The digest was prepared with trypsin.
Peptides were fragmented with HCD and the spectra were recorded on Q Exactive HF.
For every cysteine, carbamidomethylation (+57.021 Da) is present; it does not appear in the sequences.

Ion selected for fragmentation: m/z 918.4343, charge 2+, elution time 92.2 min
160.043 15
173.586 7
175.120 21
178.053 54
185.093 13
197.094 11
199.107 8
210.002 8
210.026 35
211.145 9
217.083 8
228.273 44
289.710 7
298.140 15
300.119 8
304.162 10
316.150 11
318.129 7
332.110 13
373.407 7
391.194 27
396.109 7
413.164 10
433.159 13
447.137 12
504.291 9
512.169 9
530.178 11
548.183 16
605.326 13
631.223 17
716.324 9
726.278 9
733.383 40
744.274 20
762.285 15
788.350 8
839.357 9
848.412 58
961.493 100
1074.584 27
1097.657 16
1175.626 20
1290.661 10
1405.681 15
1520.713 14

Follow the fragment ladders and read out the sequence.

Taking the precursor at m/z 918.4343 with its charge of 2+, we get a neutral mass of 1834.854 Da.

y series read C-terminus first; origin at water plus a proton (19.018):
y1 175.120: +156.102 = R
y2 304.162: +129.042 = E
y3 391.194: +87.032 = S
y5 605.326: +214.132 = a gap that could be L/I + T
y6 733.383: +128.057 = Q
y7 848.412: +115.029 = D
y8 961.493: +113.081 = L/I
y9 1074.584: +113.091 = L/I
y10 1175.626: +101.042 = T
y11 1290.661: +115.035 = D
y12 1405.681: +115.020 = D
y13 1520.713: +115.032 = D
Between the last y ion and the whole peptide (MH+): 315.15 = a stretch of undetermined residues

b ions: N-terminus first, starting mass one proton (1.007):
b 316.150: +315.143 = a stretch of undetermined residues
b 762.285: +446.135 = a stretch of undetermined residues

Sequence with mass gaps: [315.143 Da]DDDTLLDQ[214.132 Da]SER. Read L as L or I.

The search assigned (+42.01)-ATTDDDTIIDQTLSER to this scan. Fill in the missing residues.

315.143 = (+42.01)-ATT (calculated 315.143)
214.132 = TL (calculated 214.132)
Whole peptide: calculated 1834.843 Da, measured 1834.854.

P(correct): 99%
Interpreted peaks: 175.120 (y1), 197.094 (b2-H2O), 217.083 (internal TD), 298.140 (b3-H2O), 300.119 (internal TTD-H2O), 304.162 (y2), 316.150 (b3), 318.129 (internal TTD), 332.110 (internal TDD), 391.194 (y3), 413.164 (b4-H2O), 433.159 (internal TTDD), 447.137 (internal TDDD), 605.326 (y5), 733.383 (y6), 744.274 (b7-H2O), 762.285 (b7), 848.412 (y7), 961.493 (y8), 1074.584 (y9), 1175.626 (y10), 1290.661 (y11), 1405.681 (y12), 1520.713 (y13)